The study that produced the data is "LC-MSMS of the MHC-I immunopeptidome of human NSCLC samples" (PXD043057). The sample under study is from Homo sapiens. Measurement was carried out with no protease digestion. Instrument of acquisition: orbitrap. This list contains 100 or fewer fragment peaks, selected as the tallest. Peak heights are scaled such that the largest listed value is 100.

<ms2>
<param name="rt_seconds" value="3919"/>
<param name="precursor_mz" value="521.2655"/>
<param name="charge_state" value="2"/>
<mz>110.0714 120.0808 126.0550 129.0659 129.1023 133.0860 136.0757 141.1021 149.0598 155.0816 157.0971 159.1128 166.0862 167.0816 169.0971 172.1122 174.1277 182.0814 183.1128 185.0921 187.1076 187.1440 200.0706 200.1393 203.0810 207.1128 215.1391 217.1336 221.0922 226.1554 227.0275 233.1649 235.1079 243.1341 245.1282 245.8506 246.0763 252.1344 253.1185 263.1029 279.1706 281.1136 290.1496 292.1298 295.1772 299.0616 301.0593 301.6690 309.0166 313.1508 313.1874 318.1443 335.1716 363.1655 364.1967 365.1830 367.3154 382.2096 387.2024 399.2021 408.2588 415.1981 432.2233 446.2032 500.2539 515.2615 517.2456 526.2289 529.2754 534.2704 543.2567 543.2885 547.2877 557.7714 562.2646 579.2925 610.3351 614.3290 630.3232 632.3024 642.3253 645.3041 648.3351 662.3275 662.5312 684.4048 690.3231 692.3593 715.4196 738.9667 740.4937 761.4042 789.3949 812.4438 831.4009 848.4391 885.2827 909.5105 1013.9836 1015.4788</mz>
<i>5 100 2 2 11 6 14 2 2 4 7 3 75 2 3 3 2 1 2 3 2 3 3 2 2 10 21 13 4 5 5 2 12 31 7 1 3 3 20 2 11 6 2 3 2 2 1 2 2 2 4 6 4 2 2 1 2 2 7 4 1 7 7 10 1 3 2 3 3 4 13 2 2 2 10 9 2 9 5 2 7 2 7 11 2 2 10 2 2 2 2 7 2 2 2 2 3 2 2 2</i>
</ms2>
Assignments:
y1	166.0862
y2	281.1136
b2	185.0921
b3	313.1874
b5	547.2877
b6	648.3351
y2-H2O	263.1029
b2-H2O	167.0816
b3-H2O	295.1772
b4-H2O	382.2096
b5-H2O	529.2754
b6-H2O	630.3232
a2	157.0971
imm(F)	120.0808
Assignment: SPKSFTLDF - 99%
Modified residues: none
Share of listed intensity explained: 34%
Bonds covered: 6 of 8
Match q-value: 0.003
Neutral mass: 1040.516 Da
Stretches of unproven order: S1-P2, S4-F5